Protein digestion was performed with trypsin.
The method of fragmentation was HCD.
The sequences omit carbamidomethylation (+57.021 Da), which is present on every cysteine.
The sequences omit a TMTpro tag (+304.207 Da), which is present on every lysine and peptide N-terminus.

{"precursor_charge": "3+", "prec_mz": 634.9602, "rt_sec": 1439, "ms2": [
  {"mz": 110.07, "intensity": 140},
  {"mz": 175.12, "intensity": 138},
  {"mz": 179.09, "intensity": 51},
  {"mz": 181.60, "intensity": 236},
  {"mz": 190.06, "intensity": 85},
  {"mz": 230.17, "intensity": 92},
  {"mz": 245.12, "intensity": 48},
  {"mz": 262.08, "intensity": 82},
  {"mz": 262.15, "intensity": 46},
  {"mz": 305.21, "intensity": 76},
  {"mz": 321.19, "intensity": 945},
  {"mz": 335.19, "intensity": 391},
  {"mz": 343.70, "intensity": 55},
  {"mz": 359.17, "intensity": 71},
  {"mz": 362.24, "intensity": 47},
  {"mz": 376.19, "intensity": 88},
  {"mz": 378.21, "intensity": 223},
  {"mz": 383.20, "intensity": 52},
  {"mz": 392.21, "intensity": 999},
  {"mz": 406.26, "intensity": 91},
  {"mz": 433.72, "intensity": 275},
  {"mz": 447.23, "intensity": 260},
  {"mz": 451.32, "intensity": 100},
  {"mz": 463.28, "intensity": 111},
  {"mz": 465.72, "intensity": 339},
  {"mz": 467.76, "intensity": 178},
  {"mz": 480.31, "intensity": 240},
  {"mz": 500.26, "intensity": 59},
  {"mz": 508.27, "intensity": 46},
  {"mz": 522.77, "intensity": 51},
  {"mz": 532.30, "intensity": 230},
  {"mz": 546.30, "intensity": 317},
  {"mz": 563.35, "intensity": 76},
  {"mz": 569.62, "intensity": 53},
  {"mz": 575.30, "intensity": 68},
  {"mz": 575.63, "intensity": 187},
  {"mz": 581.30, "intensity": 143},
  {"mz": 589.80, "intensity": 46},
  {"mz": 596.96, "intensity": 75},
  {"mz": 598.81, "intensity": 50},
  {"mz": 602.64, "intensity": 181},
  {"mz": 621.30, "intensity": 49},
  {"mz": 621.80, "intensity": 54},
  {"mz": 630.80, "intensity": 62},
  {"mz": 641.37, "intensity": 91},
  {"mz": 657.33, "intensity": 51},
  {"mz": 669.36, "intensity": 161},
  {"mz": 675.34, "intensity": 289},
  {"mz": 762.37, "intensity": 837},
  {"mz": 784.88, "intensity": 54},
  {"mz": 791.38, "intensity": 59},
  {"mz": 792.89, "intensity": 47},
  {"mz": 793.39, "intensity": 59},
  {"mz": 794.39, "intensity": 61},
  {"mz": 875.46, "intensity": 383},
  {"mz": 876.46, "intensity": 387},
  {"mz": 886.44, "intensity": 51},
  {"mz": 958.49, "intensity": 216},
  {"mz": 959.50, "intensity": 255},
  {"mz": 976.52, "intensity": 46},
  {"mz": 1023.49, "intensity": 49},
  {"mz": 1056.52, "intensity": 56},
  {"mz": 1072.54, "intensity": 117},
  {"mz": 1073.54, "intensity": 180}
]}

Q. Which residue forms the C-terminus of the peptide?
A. Residue: arginine (R).

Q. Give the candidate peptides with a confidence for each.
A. TGS[Phospho]HNM[Oxidation]LSEVANSR, probability 99%

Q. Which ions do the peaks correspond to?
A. 392.21: b(5)-H3PO4++; 762.37: y(7); 335.19: b(4)-H3PO4++; 876.46: y(8) isotope; 875.46: y(8); 465.72: b(6)-H3PO4++; 546.30: y(5); 675.34: y(6); 447.23: y(4); 959.50: y(9)-CH4SO isotope; 532.30: b(3)-H3PO4; 958.49: y(9)-CH4SO; 669.36: b(4)-H3PO4; 110.07: imm H; 175.12: y(1); 1072.54: y(10)-CH4SO; 463.28: b(2); 406.26: b(1); 376.19: y(3); 262.08: internal-NM[Oxidation]; 305.21: cleaved tag; 359.17: y(3)-NH3; 657.33: y(6)-H2O; 245.12: y(2)-NH3; 262.15: y(2)